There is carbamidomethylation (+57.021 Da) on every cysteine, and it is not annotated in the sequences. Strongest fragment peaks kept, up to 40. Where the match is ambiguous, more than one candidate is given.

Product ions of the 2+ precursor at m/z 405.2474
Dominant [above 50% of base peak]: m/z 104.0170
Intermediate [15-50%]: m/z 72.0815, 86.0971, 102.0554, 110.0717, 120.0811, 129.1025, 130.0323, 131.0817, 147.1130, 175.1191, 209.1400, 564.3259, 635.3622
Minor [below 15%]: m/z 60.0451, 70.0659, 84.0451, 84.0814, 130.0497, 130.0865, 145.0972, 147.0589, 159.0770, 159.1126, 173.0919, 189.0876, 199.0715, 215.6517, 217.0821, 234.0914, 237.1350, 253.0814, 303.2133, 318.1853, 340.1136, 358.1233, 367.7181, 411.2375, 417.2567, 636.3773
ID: HVLLAEK, highly likely
Elemental formula: C37H64N10O10; Monoisotopic mass: 808.4807 Da; Precursor error: -0.5 ppm; Explained intensity: 33%; Bonds covered: 2 of 6; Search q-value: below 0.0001; Taxon: Ectocarpus siliculosus; Observed mass: 808.480 Da; Stretches of unproven order: H1-V2, L3-E6
What each peak is: 129.1025 y1-H2O; 110.0717 imm. H; 102.0554 imm. E; 72.0815 imm. V; 209.1400 a2; 86.0971 imm. L/I; 147.1130 y1; 237.1350 b2; 84.0814 imm. K-NH3; 130.0865 y1-NH3; 84.0451 imm. E-H2O

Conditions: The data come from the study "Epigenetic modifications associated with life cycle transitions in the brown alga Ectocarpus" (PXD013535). The sample analysed here came from Ectocarpus siliculosus. Recorded for this sample: strain: Ec32; material: histones from isolated nuclei; extract: acid-extracted histones, SDS-PAGE gel band, protease digest. The proteins had been digested by trypsin. Note that the data were acquired on Q Exactive HF-X with HCD fragmentation.